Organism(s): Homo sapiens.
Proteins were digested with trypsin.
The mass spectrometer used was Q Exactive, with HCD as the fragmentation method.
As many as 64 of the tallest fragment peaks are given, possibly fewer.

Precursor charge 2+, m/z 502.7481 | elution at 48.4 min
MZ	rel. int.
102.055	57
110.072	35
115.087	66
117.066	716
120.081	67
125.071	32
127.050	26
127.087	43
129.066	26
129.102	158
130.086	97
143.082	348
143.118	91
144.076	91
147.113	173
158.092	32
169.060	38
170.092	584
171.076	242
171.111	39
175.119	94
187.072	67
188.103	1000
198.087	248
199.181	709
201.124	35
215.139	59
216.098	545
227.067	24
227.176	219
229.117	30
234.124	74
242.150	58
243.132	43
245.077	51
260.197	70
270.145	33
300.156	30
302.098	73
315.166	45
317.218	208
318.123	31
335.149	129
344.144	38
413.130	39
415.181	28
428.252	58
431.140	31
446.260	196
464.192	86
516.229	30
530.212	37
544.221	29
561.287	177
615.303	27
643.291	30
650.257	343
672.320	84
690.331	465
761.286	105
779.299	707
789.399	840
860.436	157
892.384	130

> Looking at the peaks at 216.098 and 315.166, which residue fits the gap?
A difference of 99.068 is observed; it matches valine (V), residue mass 99.068.

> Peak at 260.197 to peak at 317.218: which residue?
Observed 57.021, residue mass 57.021, matched to glycine (G).

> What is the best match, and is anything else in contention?
(cam)-SAVEDEGLK (good, 85%)

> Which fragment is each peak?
{"147.113": "y1 +K", "260.197": "y2 +L", "317.218": "y3 +G", "446.260": "y4 +E", "561.287": "y5 +D", "690.331": "y6 +E", "789.399": "y7 +V", "860.436": "y8 +A", "216.098": "b2 +(cam)-SA", "315.166": "b3 +V", "129.102": "y1-H2O", "130.086": "y1-NH3", "428.252": "y4-H2O", "672.320": "y6-H2O", "198.087": "b2-H2O", "117.066": "a1", "188.103": "a2", "143.118": "AV-CO internal", "169.060": "EG-H2O internal", "171.111": "AV internal", "187.072": "EG internal", "201.124": "VE-CO internal", "227.067": "ED-H2O internal", "229.117": "VE internal", "245.077": "ED internal", "300.156": "AVE internal", "302.098": "DEG internal", "344.144": "VED internal", "415.181": "AVED internal", "431.140": "EDEG internal", "102.055": "Imm-E"}